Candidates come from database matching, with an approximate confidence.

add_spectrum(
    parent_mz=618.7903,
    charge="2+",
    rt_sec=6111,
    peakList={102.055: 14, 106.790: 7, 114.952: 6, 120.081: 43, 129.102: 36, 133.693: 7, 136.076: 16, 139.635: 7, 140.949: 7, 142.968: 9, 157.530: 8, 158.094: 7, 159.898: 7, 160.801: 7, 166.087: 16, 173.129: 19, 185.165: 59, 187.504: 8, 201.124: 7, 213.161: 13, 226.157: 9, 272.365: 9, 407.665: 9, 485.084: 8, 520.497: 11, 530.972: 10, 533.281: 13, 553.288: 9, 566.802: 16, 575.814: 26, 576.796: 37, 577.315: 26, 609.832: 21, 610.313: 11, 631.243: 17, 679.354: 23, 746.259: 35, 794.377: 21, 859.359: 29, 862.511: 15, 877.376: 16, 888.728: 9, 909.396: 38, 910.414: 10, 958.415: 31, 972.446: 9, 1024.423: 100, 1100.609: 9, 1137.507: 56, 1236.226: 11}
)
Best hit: VLDDDREDLF 99%
Modified residues: none
Formula: C53H81N13O21
Calculated mass: 1235.5670 Da
Mass error: -0.8 ppm
Bond coverage: 6 of 9
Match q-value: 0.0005
Taxon: Homo sapiens
Observed mass: 1235.566 Da
What each peak is: imm(E) (102.055) | imm(F) (120.081) | y1 (166.087) | a2 (185.165) | b2 (213.161) | y6 (794.377) | y7 (909.396) | b8 (958.415) | y8 (1024.423) | y9 (1137.507)

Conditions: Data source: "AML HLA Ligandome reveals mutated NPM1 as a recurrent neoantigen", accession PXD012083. The sample is from Homo sapiens. Sample details: material: peripheral blood mononuclear cells; clinical group: acute myeloid leukemia; extract: HLA-bound peptides (immunoprecipitation). Take into account that no protease digestion was applied to these peptides. The data were collected using HCD fragmentation.